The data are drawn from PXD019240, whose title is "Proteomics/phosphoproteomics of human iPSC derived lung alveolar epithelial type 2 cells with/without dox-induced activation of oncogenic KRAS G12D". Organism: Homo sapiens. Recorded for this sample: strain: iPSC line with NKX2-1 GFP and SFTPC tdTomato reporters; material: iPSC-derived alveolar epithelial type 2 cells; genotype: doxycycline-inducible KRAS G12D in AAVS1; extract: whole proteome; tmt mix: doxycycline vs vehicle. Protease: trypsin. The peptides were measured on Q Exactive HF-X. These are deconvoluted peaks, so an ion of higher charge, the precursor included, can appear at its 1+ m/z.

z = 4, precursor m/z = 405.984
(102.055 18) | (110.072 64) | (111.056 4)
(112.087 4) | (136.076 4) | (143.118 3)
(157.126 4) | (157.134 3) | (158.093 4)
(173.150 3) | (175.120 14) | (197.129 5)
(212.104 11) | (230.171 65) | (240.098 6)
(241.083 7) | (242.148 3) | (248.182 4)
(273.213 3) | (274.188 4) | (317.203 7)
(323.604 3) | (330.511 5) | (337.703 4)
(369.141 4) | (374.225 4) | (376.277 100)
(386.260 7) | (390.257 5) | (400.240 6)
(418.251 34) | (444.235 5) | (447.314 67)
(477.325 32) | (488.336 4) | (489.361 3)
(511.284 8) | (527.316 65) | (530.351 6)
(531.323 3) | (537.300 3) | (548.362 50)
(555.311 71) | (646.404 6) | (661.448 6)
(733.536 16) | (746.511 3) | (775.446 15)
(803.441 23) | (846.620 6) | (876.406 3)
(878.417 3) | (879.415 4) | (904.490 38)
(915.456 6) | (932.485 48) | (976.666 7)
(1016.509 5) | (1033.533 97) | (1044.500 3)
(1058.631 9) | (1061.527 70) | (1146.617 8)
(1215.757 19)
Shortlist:
* RK(tmt)C(cam)EEEIAK(tmt)	99%
Modified residues: a TMT 6/10/11-plex tag on K2, carbamidomethylation on C3 and a TMT 6/10/11-plex tag on K9 | Elemental formula: C63[13C]8H123N17[15N]2O21S | Matched intensity: 50% | Bonds covered: 6 of 8 | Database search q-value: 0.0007 | Species: Homo sapiens | Precursor neutral mass: 1619.907 Da | Order not shown by the fragments: R1-C3
Assigned peaks: imm(E) at 102.055 | imm(R-NH3) at 112.087 | intact tag at 230.171 | b3^2 at 337.703 | y1 at 376.277 | y2 at 447.314 | a3 at 646.404 | a4 at 775.446 | b4 at 803.441 | a5 at 904.490 | b5-NH3 at 915.456 | b5 at 932.485 | a6 at 1033.533 | b6-NH3 at 1044.500 | b6 at 1061.527